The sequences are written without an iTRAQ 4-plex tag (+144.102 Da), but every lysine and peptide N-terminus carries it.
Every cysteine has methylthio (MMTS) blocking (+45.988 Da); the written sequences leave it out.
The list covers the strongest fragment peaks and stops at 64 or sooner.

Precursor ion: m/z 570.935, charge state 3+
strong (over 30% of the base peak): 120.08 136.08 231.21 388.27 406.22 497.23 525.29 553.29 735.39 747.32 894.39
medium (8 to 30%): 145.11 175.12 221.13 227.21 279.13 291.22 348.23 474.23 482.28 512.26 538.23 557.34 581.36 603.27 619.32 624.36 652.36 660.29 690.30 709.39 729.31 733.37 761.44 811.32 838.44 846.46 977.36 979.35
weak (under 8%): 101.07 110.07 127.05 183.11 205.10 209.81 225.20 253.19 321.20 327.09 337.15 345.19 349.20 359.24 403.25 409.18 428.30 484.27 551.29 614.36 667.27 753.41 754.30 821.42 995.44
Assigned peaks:
| m/z | ion |
|---|---|
| 120.08 | immonium F |
| 145.11 | whole tag |
| 175.12 | y1 |
| 205.10 | y3(2+) |
| 321.20 | a2 |
| 345.19 | y3-64 |
| 349.20 | b2 |
| 406.22 | b3 |
| 409.18 | y3 |
| 474.23 | y4-64 |
| 525.29 | a4 |
| 538.23 | y4 |
| 553.29 | b4 |
| 603.27 | y5-64 |
| 624.36 | a5 |
| 652.36 | b5 |
| 667.27 | y5 |
| 690.30 | y6-64 |
| 735.39 | b6-18 |
| 747.32 | y7-64 |
| 753.41 | b6 |
| 754.30 | y6 |
| 811.32 | y7 |
| 894.39 | y8-64 |
| 995.44 | y9-64 |
Possible peptides:
1. GFGFVTFGSEESM(ox)R: 0.99
Calculated mass: 1709.7841 Da; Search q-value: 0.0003; Precursor neutral mass: 1709.783 Da; Order not fixed by the main ion series: G1-F2, S12-M13

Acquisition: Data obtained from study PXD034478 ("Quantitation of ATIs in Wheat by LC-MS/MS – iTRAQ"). Organisms in this study: Triticum aestivum and Triticum turgidum subsp. durum. Sample details: material: wholemeal flour (grain); extract: total extractable protein (50% 1-propanol, Tris-HCl, DTT), tryptic peptides; itraq mix: control cultivar (114, 116) and ATI-silenced line (115, 117). Digestion was done with trypsin. MS used: Q Exactive HF.